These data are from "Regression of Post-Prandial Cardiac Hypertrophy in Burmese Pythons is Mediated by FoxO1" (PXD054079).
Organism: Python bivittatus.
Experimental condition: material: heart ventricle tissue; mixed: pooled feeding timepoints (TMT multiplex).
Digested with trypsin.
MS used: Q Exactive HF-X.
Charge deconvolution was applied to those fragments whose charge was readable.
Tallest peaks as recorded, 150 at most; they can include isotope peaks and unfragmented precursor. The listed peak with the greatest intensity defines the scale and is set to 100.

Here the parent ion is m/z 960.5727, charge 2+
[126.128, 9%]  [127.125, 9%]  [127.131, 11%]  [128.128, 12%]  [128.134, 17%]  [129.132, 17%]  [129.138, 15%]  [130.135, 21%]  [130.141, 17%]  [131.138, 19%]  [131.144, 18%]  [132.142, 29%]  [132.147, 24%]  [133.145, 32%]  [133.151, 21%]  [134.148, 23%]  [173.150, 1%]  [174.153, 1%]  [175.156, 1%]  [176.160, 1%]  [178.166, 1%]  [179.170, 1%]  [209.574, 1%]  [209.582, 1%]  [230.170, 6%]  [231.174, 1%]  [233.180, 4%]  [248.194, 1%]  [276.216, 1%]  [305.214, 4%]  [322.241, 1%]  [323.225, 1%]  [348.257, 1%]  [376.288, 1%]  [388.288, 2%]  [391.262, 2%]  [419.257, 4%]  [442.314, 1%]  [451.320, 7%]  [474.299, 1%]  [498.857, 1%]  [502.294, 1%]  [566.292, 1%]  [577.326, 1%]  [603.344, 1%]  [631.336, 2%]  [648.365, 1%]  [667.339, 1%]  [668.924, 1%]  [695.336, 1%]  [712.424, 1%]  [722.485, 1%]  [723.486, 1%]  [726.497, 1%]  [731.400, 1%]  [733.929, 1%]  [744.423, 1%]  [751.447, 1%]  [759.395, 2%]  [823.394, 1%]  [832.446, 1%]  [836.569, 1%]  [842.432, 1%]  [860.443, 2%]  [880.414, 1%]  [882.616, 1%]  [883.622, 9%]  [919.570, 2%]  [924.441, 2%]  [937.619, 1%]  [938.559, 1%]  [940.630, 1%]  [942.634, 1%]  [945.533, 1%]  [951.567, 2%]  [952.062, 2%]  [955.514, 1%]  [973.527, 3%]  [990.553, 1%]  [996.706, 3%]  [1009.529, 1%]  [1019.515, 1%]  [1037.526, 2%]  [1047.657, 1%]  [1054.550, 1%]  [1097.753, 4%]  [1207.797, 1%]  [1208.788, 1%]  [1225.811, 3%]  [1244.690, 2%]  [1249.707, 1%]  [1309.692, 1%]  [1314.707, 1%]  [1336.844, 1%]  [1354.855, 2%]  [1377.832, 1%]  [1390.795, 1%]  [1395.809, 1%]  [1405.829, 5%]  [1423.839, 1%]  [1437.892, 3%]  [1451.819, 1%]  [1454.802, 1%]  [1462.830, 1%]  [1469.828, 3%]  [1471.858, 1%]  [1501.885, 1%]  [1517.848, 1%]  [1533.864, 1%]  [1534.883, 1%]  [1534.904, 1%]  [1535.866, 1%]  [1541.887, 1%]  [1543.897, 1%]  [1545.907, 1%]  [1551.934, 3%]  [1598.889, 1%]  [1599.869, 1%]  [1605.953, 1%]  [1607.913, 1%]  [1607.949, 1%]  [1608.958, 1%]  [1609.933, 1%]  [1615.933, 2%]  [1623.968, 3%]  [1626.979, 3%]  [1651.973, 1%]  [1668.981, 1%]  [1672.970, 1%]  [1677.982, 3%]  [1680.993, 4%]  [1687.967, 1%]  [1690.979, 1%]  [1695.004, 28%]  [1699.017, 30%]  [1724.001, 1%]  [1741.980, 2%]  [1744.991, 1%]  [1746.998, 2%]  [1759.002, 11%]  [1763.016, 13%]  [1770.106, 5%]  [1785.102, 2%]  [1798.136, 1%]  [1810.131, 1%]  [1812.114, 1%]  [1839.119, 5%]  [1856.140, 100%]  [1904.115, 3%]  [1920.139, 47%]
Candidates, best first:
1. [+304.2071]-NM[+15.9949]ERWK[+304.2071]K[+304.2071] - fairly confident
Molecular formula: C67[13C]21H145N17[15N]6O21S
Monoisotopic mass: 1919.1233 Da
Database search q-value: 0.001
Protein's organism: Python bivittatus
Neutral mass: 1919.131 Da
Order taken from the database: R4-W5
Peak assignments:
| m/z | ion |
|---|---|
| 1920.139 | precursor |
| 133.145 | reporter |
| 132.142 | reporter |
| 132.147 | reporter |
| 134.148 | reporter |
| 130.135 | reporter |
| 133.151 | reporter |
| 131.138 | reporter |
| 131.144 | reporter |
| 128.134 | reporter |
| 130.141 | reporter |
| 129.132 | reporter |
| 129.138 | reporter |
| 128.128 | reporter |
| 127.131 | reporter |
| 127.125 | reporter |
| 126.128 | reporter |
| 883.622 | y2 |
| 451.320 | y1 |
| 1405.829 | b6-CH4SO |
| 305.214 | tag ion |
| 419.257 | b1 |
| 1469.828 | b6 |
| 1225.811 | y4 |
| 973.527 | b5-CH4SO |
| 1437.892 | y6-CH4SO |
| 391.262 | a1 |
| 1354.855 | y5 |
| 1037.526 | b5 |
| 952.062 | precursor-H2O²⁺ 13C |
| 631.336 | b3-CH4SO |
| 951.567 | precursor-H2O²⁺ |
| 695.336 | b3 |
| 1208.788 | y4-NH3 |
| 502.294 | b2-CH4SO |
| 566.292 | b2 |
| 1019.515 | b5-H2O |
| 1501.885 | y6 |
| 667.339 | a3 |
| 751.447 | y6²⁺ |
| 1009.529 | a5 |
| 1336.844 | y5-H2O |
| 668.924 | y5-H2O²⁺ |
| 1451.819 | b6-H2O |
| 1207.797 | y4-H2O |